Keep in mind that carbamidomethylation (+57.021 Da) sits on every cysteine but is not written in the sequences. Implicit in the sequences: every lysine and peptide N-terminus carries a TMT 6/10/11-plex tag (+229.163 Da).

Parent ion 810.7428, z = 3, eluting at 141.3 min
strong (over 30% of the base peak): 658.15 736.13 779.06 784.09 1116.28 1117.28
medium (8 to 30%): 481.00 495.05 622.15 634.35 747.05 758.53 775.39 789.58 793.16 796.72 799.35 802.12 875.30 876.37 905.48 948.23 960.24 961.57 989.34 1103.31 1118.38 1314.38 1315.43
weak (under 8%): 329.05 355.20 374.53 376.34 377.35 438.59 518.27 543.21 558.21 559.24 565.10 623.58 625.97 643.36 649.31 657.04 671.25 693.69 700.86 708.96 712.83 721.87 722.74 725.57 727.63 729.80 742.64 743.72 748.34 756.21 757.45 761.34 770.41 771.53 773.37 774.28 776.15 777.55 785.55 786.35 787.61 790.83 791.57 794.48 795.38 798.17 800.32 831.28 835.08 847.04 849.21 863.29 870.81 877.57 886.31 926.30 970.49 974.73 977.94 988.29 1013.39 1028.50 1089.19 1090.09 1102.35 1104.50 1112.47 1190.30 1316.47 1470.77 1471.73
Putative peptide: FPCLQLQPQEPQIGGEGM(ox)R [0.99]
Protein: tRNA (cytosine(72)-C(5))-methyltransferase NSUN6 (NSUN6, Q8TEA1)
Precursor neutral mass: 2429.207 Da
Stretches of unproven order: F1-C3, P8-Q9, Q12-I13, E16-R19
Peak identities: y12++ (658.15), b7 (1116.28), b11++ (784.09), b7 isotope (1117.28), b10++ (736.13), y9 (960.24), b13++ (905.48), y6 (622.15), b15++ (961.57), b5 (875.30), y12 (1314.38), y9++ (481.00), b5 isotope (876.37), b4 (747.05), b11-H2O++ (775.39), b3 (634.35), y13++ (721.87), b6 (988.29), y10 (1089.19), y10 isotope (1090.09), y8 (863.29), y5 (565.10)

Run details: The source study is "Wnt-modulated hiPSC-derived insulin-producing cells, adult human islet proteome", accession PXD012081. Biological source: Homo sapiens. The proteins underwent trypsin digestion. Spectra were acquired by CID fragmentation; the instrument was Orbitrap Fusion. Expect fragment mass errors of up to 0.5 m/z.